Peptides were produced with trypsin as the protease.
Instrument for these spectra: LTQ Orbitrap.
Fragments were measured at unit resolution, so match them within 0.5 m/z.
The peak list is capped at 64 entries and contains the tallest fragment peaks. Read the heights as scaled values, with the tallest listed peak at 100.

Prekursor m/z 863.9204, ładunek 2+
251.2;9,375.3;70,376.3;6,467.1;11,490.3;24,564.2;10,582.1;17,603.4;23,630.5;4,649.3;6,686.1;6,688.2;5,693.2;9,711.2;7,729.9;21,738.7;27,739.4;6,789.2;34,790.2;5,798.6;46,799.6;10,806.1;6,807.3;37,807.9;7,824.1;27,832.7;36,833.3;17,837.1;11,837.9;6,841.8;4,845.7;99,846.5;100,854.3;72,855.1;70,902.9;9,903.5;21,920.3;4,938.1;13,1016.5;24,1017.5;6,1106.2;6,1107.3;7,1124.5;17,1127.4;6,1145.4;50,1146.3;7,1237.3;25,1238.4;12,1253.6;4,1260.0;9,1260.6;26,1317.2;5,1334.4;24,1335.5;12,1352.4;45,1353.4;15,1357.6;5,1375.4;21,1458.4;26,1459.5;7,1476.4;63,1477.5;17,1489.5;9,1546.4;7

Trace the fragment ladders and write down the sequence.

With m/z 863.9204 and charge 2+, the precursor has a neutral mass of 1725.826 Da.

y ions in order from the C-terminus, measured from water plus a proton (19.018):
y? 375.3: +356.3 = residues left unassigned
y? 490.3: +115.0 = D
y? 603.4: +113.1 = L/I
y? 789.2: +185.8 = W
y? 903.5: +114.3 = N
y? 1016.5: +113.0 = L/I
y? 1145.4: +128.9 = E
y? 1260.6: +115.2 = D
y? 1375.4: +114.8 = D
y? 1476.4: +101.0 = T
From: last y ion; to: whole peptide (MH+); difference: 250.4 = a mass that would fit H + L/I, or S + Y

The b series goes from the N-terminus, and its starting value is a proton (1.007):
b2 251.2: +250.2 = a mass that would fit H + L/I, or S + Y
b4 467.1: +215.9 = a mass that would fit D + T, or E + S
b5 582.1: +115.0 = D
b6 711.2: +129.1 = E
b7 824.1: +112.9 = L/I
b8 938.1: +114.0 = N
b9 1124.5: +186.4 = W
b10 1237.3: +112.8 = L/I
b11 1352.4: +115.1 = D
b12 1489.5: +137.1 = H
b13 1546.4: +56.9 = G
From the final b ion to the whole peptide (MH+ minus water): 162.4 = residues left unassigned

Combined: [250.2]TDDELNWLDHG[162.4]. These steps give only the mass of each gap. Leu and Ile weigh the same, so both are written L.

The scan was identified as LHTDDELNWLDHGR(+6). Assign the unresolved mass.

250.2 = LH (calculated 250.143)
162.4 = R(+6) (calculated 162.121)
Peptide mass: 1725.817 Da (calculated).

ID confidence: very high, 99%
Interpreted peaks: {"b2": 251.2, "y3": 375.3, "y3+i": 376.3, "b4": 467.1, "y4": 490.3, "b5-H2O or y9-H2O²⁺": 564.2, "b5": 582.1, "y5": 603.4, "y10²⁺": 630.5, "y11²⁺": 688.2, "b6-H2O": 693.2, "b6": 711.2, "y12-H2O²⁺": 729.9, "y12²⁺": 738.7, "y6": 789.2, "y6+i": 790.2, "b7-H2O": 806.1, "y13²⁺": 807.3, "b7": 824.1, "y7": 903.5, "b8-H2O": 920.3, "b8": 938.1, "y8": 1016.5, "y8+i": 1017.5, "b9-H2O": 1106.2, "b9-NH3": 1107.3, "b9": 1124.5, "y9-H2O": 1127.4, "y9": 1145.4, "y9+i": 1146.3, "b10": 1237.3, "b10+i": 1238.4, "y10": 1260.6, "b11-H2O": 1334.4, "b11": 1352.4, "b11+i": 1353.4, "y11-H2O": 1357.6, "y11": 1375.4, "y12-H2O": 1458.4, "y12": 1476.4, "y12+i": 1477.5, "b12": 1489.5, "b13": 1546.4}